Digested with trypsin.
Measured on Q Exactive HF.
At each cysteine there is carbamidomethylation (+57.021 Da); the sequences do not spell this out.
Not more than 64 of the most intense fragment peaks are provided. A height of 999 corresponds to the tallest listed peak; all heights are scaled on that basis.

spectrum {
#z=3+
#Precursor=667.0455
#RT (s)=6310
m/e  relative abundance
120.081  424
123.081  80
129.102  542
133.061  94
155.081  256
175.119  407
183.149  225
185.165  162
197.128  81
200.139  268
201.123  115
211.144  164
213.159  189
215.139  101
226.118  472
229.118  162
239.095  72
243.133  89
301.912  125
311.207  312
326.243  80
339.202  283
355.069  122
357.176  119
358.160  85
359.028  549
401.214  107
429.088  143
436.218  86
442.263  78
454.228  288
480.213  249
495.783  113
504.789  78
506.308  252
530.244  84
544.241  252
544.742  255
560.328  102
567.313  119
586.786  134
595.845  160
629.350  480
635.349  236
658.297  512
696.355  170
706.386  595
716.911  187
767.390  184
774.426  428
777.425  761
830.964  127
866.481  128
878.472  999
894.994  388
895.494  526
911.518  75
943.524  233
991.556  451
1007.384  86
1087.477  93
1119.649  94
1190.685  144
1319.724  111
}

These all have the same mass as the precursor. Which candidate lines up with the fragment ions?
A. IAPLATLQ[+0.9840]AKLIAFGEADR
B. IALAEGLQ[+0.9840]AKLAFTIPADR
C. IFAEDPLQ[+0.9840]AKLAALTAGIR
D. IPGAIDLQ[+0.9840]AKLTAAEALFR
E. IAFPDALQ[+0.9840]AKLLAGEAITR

D - IPGAIDLQ[+0.9840]AKLTAAEALFR.

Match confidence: very high
What each peak is: 175.119 -> y1 | 506.308 -> y4 | 635.349 -> y5 | 706.386 -> y6 | 777.425 -> y7 | 878.472 -> y8 | 991.556 -> y9 | 1119.649 -> y10 | 560.328 -> y10++ | 1190.685 -> y11 | 595.845 -> y11++ | 1319.724 -> y12 | 716.911 -> y13++ | 774.426 -> y14++ | 830.964 -> y15++ | 866.481 -> y16++ | 894.994 -> y17++ | 943.524 -> y18++ | 629.350 -> y18+++ | 211.144 -> b2 | 339.202 -> b4 | 567.313 -> b6 | 504.789 -> b10++ | 495.783 -> b10-H2O++ | 183.149 -> a2 | 311.207 -> a4 | 155.081 -> int. PG | 197.128 -> int. LT-H2O | 200.139 -> int. AK | 201.123 -> int. ID-CO | 215.139 -> int. LT | 226.118 -> int. PGA | 229.118 -> int. ID | 243.133 -> int. LQ[+0.9840] | 357.176 -> int. GAID | 358.160 -> int. DLQ[+0.9840] | 442.263 -> int. LQ[+0.9840]AK | 454.228 -> int. PGAID | 120.081 -> imm(F) | 895.494 -> y17++ iso1